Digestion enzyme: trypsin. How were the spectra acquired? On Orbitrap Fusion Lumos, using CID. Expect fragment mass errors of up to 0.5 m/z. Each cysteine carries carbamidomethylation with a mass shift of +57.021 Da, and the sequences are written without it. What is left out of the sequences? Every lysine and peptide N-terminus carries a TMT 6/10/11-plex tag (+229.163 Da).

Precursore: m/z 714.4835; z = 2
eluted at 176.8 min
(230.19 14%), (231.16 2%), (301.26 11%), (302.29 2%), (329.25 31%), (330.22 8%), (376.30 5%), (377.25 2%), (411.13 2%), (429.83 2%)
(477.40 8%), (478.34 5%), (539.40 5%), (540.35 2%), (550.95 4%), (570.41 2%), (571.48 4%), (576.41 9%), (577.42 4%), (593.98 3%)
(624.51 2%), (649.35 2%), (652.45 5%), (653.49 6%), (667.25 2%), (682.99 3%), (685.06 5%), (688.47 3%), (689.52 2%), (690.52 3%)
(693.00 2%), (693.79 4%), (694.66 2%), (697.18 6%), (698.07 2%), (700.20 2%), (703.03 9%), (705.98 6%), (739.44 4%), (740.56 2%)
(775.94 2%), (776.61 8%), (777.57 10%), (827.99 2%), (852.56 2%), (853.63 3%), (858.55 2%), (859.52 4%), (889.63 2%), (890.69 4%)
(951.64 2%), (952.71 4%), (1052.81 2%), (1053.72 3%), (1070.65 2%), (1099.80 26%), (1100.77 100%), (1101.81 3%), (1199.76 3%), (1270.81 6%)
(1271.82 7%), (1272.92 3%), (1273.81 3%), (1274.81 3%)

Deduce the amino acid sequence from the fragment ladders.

The uncharged mass of the precursor at m/z 714.4835 (2+) is 1426.952 Da.

In the y series, reading runs from the C-terminus and begins at water plus a proton (19.018):
y1 376.30: +357.28 = K(+229.16)
y2 477.40: +101.10 = T
y3 576.41: +99.01 = V
y5 776.61: +200.20 = a gap that could be A + E, or L/I + S, or T + V
y6 889.63: +113.02 = L/I
y8 1099.80: +210.17 = a gap that could be L/I + P
Step from the final y ion to the whole peptide (MH+): 328.16 = V with the terminal +229.16

b ladder (N-terminus first), start = proton (1.007):
b1 329.25: +328.24 = V with the terminal +229.16
b3 539.40: +210.15 = a gap that could be L/I + P
b4 652.45: +113.05 = L/I
b5 739.44: +86.99 = S
b6 852.56: +113.12 = L/I
b7 951.64: +99.08 = V
b8 1052.81: +101.17 = T
Spacing between the final b ion and MH+ minus water: 357.14 = K(+229.16)

Putting the steps together: V<210.15>LSLVTK. This is not a full sequence. L is written for L/I.

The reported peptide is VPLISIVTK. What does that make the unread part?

- PL: calculated 210.137, observed 210.15
The peptide's calculated mass is 1426.953 Da.

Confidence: 99%
Ions assigned: 301.26 [a1] | 329.25 [b1] | 376.30 [y1] | 377.25 [y1 isotope] | 477.40 [y2] | 539.40 [b3] | 540.35 [b3 isotope] | 576.41 [y3] | 577.42 [y3 isotope] | 624.51 [a4] | 652.45 [b4] | 739.44 [b5] | 740.56 [b5 isotope] | 776.61 [y5] | 852.56 [b6] | 889.63 [y6] | 951.64 [b7] | 1052.81 [b8] | 1099.80 [y8]